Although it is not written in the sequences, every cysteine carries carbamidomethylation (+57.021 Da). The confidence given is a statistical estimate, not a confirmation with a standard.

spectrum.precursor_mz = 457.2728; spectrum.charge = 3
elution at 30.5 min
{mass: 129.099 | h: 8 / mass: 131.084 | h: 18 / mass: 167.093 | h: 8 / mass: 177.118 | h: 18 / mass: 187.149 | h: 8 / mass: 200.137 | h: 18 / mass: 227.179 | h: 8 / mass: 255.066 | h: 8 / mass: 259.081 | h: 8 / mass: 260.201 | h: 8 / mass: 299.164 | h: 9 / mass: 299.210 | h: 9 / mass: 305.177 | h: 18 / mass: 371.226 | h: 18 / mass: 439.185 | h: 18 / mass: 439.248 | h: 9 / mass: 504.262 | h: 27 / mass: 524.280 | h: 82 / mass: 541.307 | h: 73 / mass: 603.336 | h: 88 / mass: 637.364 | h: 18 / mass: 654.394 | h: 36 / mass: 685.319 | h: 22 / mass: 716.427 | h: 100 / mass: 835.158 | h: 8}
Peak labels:
  260.20 y2 +LK
  504.26 y4 +DE
  603.34 y5 +V
  716.43 y6 +L
  299.21 b3 +KGI
  541.31 b5 +QN
  654.39 b6 +L
  371.23 y3-H2O
  524.28 b5-NH3
  637.36 b6-NH3
Candidate peptides:
1. KGIQNLLVDELK (near certain)
Modified residues: none
Molecular formula: C61H108N16O19
Calculated monoisotopic mass: 1368.7977 Da
Precursor mass error: -0.8 ppm
Intensity explained: 71%
Cleavages seen: 6 of 11
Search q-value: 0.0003
Order taken from the database: K1-I3, Q4-N5, D9-E10, L11-K12

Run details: The sample under study is from Cicer arietinum. Proteins were digested with trypsin. The instrument was TripleTOF 6600.